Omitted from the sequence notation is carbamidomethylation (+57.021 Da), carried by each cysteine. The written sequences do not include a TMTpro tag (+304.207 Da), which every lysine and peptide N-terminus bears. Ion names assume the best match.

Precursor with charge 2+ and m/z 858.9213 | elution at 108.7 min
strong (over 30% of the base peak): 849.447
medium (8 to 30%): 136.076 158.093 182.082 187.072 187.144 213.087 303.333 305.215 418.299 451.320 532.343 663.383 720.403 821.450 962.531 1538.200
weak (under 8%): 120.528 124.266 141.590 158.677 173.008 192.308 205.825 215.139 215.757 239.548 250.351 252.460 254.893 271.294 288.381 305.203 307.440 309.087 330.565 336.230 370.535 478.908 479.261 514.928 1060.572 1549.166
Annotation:
182.082	y1
418.299	b1
532.343	b2
663.383	b3
720.403	b4
849.447	b5
962.531	b6
821.450	a5
187.072	int(GE)
187.144	int(TL-CO)
215.139	int(TL)
136.076	Y immonium
305.215	intact tag
Suggested sequence: LNMGEIETLDDY (prob. 99%)
Modified residues: only the fixed ones
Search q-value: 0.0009
Precursor neutral mass: 1715.828 Da

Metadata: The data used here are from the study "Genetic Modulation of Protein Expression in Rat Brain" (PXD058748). The sample under study is from Rattus norvegicus. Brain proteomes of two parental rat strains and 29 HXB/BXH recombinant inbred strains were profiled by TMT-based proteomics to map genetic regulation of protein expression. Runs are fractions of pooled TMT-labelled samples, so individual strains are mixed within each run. Experimental condition: material: whole brain. Protease: trypsin. The mass spectrometer used was Orbitrap Fusion, with HCD as the fragmentation method.